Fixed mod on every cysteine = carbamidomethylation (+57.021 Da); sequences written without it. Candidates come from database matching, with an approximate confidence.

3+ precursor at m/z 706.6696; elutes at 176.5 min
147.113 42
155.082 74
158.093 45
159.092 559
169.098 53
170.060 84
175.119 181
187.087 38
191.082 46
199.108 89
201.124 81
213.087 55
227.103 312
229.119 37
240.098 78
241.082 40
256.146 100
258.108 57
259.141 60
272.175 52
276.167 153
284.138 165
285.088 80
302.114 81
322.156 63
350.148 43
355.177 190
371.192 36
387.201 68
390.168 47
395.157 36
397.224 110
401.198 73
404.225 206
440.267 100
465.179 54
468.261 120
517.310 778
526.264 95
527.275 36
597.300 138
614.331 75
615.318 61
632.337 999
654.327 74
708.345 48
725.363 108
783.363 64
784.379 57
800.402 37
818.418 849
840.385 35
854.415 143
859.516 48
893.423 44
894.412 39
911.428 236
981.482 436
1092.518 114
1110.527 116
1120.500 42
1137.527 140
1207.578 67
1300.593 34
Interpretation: APWIEQEGPEYWDLQTR (confidence 99%)
Modifications: none
Chemical formula: C97H136N24O30
Precursor mass error: +0.7 ppm
Explained intensity: 88%
Observed mass: 2116.987 Da
Labelled peaks: y1 = 175.119 | y2 = 276.167 | y3 = 404.225 | y4 = 517.310 | y5 = 632.337 | y6 = 818.418 | y7 = 981.482 | y8 = 1110.527 | y9 = 1207.578 | b2 = 169.098 | b3 = 355.177 | b4 = 468.261 | b5 = 597.300 | b6 = 725.363 | b8 = 911.428 | b10 = 1137.527 | b11 = 1300.593 | y1-17 = 158.093 | y2-17 = 259.141 | y3-17 = 387.201 | y5-18 = 614.331 | y6-18 = 800.402 | y6-17(2+) = 401.198 | y8-18 = 1092.518 | b8-18 = 893.423 | b10-17 = 1120.500 | a4 = 440.267 | int GP = 155.082 | int PE-28 = 199.108 | int DL-28 = 201.124 | int PE = 227.103 | int DL = 229.119 | int EQ-18 = 240.098 | int PW-28 = 256.146 | int EQ = 258.108 | int PW = 284.138 | int WD = 302.114 | int YW-28 = 322.156 | int YW = 350.148 | int IEQ = 371.192 | int PEY = 390.168 | int PWI = 397.224 | int YWD = 465.179 | int PWIE = 526.264 | int PWIEQ = 654.327 | imm W = 159.092

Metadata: Material from Homo sapiens was analysed. Experimental condition: material: colon mucosa biopsy (sigmoid); clinical group: ulcerative colitis (non-inflamed tissue); method: nanoLC C18, Q Exactive Plus, positive DDA, label-free. MS/MS fragmentation: HCD.